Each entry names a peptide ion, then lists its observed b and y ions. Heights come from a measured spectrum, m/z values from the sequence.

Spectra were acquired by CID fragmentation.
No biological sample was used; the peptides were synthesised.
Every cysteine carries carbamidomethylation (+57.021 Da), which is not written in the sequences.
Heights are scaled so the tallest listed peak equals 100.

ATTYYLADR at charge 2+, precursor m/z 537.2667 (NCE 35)
- (901.4414,84) y7
- (899.4146,5) b8
- (800.3937,47) y6
- (784.3876,20) b7
- (713.3505,29) b6
- (637.3304,100) y5
- (600.2664,23) b5
- (501.7482,6) y8++
- (474.2671,48) y4
- (451.2243,61) y7++
- (437.2031,20) b4
- (361.1830,47) y3
- (290.1459,28) y2
- (274.1397,3) b3
- (237.6372,5) y4++
- (175.1190,6) y1
- (173.0921,10) b2

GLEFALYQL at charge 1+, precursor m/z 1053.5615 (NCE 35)
- (996.5400,1) y8
- (922.4669,100) b8
- (883.4560,3) y7
- (794.4083,67) b7
- (754.4134,5) y6
- (631.3450,27) b6
- (607.3450,1) y5
- (536.3079,2) y4
- (518.2609,7) b5

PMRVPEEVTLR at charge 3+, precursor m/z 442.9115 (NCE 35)
- (942.5255,1) y8
- (938.4764,2) b8
- (843.4570,2) y7
- (839.4080,27) b7
- (746.4043,7) y6
- (710.3654,20) b6
- (617.3617,46) y5
- (615.3372,100) y10++
- (581.3228,2) b5
- (549.8170,77) y9++
- (520.2657,8) b9++
- (488.3191,72) y4
- (484.2701,22) b4
- (471.7664,5) y8++
- (469.7419,34) b8++
- (422.2322,27) y7++
- (420.2076,81) b7++
- (389.2507,87) y3
- (385.2016,7) b3
- (355.6863,84) b6++
- (309.1845,2) y5++
- (291.1650,8) b5++
- (288.2030,21) y2
- (244.6632,7) y4++
- (242.6387,4) b4++
- (229.1005,12) b2
- (195.1290,5) y3++
- (193.1045,2) b3++
- (175.1190,15) y1

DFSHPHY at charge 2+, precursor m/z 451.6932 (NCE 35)
- (721.3052,42) b6
- (640.2838,89) y5
- (584.2463,21) b5
- (553.2518,11) y4
- (487.1936,38) b4
- (416.1928,100) y3
- (394.1797,66) y6++
- (361.1562,100) b6++
- (350.1347,11) b3
- (320.6455,51) y5++
- (319.1401,25) y2
- (277.1295,8) y4++
- (263.1026,25) b2
- (182.0812,36) y1

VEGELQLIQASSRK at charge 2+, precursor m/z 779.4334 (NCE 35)
- (1411.7540,12) b13
- (1329.7485,6) y12
- (1168.6208,2) b11
- (1143.6844,16) y10
- (1081.5887,6) b10
- (1030.6003,28) y9
- (1010.5517,6) b9
- (902.5418,50) y8
- (882.4931,12) b8
- (789.4577,44) y7
- (769.4091,72) b7
- (729.8992,20) y13++
- (706.3806,16) b13++
- (676.3737,62) y6
- (665.3779,100) y12++
- (656.3250,16) b6
- (636.8671,16) y11++
- (572.3458,16) y10++
- (548.3151,36) y5
- (528.2664,6) b5
- (515.8038,4) y9++
- (477.2780,14) y4
- (451.7745,2) y8++
- (415.1823,8) b4
- (390.2459,6) y3
- (303.2139,2) y2
- (286.1397,4) b3
- (229.1183,2) b2

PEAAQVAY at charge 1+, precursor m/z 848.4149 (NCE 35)
- (667.3409,78) b7
- (622.3195,6) y6
- (596.3038,100) b6
- (551.2824,7) y5
- (497.2354,38) b5
- (480.2453,9) y4
- (369.1768,15) b4
- (352.1867,1) y3
- (298.1397,21) b3

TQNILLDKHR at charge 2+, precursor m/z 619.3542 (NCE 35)
- (1063.5895,8) b9
- (1008.5949,44) y8
- (926.5306,12) b8
- (894.5519,23) y7
- (798.4356,21) b7
- (781.4679,100) y6
- (683.4086,12) b6
- (668.3839,46) y5
- (570.3246,19) b5
- (568.8304,10) y9++
- (555.2997,46) y4
- (532.2984,8) b9++
- (504.8011,46) y8++
- (457.2405,25) b4
- (440.2728,77) y3
- (391.2376,4) y6++
- (344.1565,23) b3
- (312.1779,31) y2
- (230.1135,27) b2
- (175.1190,4) y1

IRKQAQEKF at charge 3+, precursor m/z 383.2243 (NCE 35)
- (854.4843,5) b7
- (725.4417,3) b6
- (622.3195,5) y5
- (597.3831,2) b5
- (551.2824,3) y4
- (526.3460,3) b4
- (517.7907,5) y8++
- (491.7932,100) b8++
- (439.7402,3) y7++
- (427.7458,8) b7++
- (423.2238,5) y3
- (398.2874,11) b3
- (363.2245,5) b6++
- (299.1952,5) b5++
- (294.1812,5) y2
- (276.1448,2) y4++
- (270.1924,5) b2
- (263.6766,7) b4++
- (166.0863,21) y1